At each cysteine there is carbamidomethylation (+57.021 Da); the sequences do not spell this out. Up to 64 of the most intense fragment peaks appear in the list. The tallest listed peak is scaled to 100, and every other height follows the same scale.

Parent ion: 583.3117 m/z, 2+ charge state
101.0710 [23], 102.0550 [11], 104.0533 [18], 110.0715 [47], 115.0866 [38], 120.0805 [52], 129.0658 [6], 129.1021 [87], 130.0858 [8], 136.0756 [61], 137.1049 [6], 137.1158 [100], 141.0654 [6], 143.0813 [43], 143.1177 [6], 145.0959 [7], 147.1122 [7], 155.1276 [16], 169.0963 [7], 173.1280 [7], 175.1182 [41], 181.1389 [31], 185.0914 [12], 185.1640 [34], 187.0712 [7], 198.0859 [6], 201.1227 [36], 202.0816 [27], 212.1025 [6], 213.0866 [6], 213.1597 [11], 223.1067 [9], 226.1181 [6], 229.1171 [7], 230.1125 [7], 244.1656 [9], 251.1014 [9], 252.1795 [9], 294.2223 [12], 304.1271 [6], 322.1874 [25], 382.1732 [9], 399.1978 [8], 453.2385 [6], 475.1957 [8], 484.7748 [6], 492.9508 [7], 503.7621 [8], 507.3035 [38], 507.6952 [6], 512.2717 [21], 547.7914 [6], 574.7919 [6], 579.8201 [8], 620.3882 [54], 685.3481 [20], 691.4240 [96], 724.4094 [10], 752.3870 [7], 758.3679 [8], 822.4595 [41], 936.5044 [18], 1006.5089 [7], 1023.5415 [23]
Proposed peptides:
* AASNMALGKFR, probability 99%
PTMs: none | Monoisotopic mass: 1164.6074 Da | Precursor mass error: +1.3 ppm | From protein: Serine/threonine-protein phosphatase 5 (PPP5C, P53041) | Residues: 103-113 | Order not fixed by the main ion series: G8-K9
Interpreted peaks:
ion	m/z
immonium M	104.05
a2	115.09
immonium F	120.08
b2	143.08
y1	175.12
int SN	202.08
b3-H2O	212.10
b3	230.11
y2	322.19
b5	475.20
y9-NH3²⁺	503.76
y4	507.30
y9²⁺	512.27
y10²⁺	547.79
precursor-NH3²⁺	574.79
y5	620.39
y6	691.42
y7	822.46
y8	936.50
y9-NH3	1006.51
y9	1023.54

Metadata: The sample derives from Homo sapiens. Proteins were digested with trypsin. Precursors were fragmented using HCD.